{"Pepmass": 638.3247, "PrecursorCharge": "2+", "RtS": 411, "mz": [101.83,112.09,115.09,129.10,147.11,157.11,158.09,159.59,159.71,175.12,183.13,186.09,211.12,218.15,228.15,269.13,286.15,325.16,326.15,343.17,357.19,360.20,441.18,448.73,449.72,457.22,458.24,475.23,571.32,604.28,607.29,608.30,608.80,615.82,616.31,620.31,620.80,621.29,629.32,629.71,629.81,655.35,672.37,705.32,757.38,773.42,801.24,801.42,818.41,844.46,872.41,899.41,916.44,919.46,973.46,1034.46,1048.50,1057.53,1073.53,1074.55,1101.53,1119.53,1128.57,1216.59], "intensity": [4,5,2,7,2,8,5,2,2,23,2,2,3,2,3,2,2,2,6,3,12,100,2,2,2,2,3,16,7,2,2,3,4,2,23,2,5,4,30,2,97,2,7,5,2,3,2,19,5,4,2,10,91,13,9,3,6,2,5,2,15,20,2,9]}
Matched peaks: {"175.12": "y1+", "360.20": "y3+", "475.23": "y4+", "604.28": "y5+", "705.32": "y6+", "818.41": "y7+", "919.46": "y8+", "1048.50": "y9+", "1119.53": "y10+", "228.15": "b2+", "357.19": "b3+", "458.24": "b4+", "571.32": "b5+", "672.37": "b6+", "801.42": "b7+", "916.44": "b8+", "973.46": "b9+", "1101.53": "b10+", "157.11": "y1-H2O+", "158.09": "y1-NH3+", "286.15": "y2-NH3+", "343.17": "y3-NH3+", "457.22": "y4-H2O+", "211.12": "b2-NH3+", "655.35": "b6-NH3+", "899.41": "b8-NH3+", "449.72": "b8-H2O++", "773.42": "a7+", "1073.53": "a10+", "629.32": "prec-H2O++", "629.81": "prec-NH3++", "186.09": "GQ internal", "112.09": "immonium R-NH3"}
ID: RAETLTEDGQR
How sure: very strong
Mods: none | Chemical formula: C50H86N18O21 | Calculated monoisotopic mass: 1274.6215 Da | Precursor mass error: +10.5 ppm | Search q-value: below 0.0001 | Protein: YfdX protein (C3Y92_06060, A0A4P6HNT1) | Protein positions: 217-227 | Observed mass: 1274.635 Da | Stretches of unproven order: none

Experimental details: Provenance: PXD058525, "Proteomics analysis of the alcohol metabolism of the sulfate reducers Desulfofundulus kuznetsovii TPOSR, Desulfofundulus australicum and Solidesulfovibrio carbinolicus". Conditions of this sample: material: cells; genotype: wild type; treatment: electron donor: ethanol; dose: 20 mM; medium: sulfate basal medium with cobalt and vitamin B12; time: mid-exponential phase. Cleaved with trypsin. MS/MS on Orbitrap Exploris 480, fragmentation by HCD.